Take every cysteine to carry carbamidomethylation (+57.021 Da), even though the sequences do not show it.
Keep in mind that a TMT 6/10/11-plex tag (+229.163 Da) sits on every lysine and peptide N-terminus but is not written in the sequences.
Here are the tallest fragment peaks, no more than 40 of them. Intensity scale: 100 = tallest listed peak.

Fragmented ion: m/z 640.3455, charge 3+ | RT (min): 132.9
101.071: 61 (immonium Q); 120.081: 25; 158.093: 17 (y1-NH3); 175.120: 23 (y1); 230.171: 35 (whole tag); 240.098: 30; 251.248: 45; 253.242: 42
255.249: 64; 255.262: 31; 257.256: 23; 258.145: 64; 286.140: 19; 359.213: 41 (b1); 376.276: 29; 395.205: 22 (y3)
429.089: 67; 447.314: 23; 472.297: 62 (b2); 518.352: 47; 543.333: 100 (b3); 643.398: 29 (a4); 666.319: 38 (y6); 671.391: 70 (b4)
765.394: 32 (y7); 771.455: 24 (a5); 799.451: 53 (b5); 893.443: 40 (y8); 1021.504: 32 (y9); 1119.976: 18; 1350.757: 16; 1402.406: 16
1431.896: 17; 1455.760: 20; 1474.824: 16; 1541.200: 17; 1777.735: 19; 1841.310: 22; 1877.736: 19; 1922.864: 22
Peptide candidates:
#1 ELAQQVQQVAAEYGR (confidence 0.99)
PTMs: only the fixed ones
Theoretical neutral mass: 1918.0111 Da
Mass error: +1.8 ppm
Order not shown by the fragments: A10-E12, Y13-G14

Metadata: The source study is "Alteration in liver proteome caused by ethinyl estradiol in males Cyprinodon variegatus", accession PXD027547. This one is from Cyprinodon variegatus. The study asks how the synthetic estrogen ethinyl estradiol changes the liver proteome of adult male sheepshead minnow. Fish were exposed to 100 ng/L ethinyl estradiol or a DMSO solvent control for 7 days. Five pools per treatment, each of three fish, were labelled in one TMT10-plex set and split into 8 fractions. Recorded for this sample: run type: fraction series; material: liver; sex: male; TMT mix: 5 ethinyl estradiol 100 ng/L pools and 5 solvent control (DMSO) pools; time: 7 days exposure. The digestion used trypsin. Recorded on LTQ Orbitrap Elite.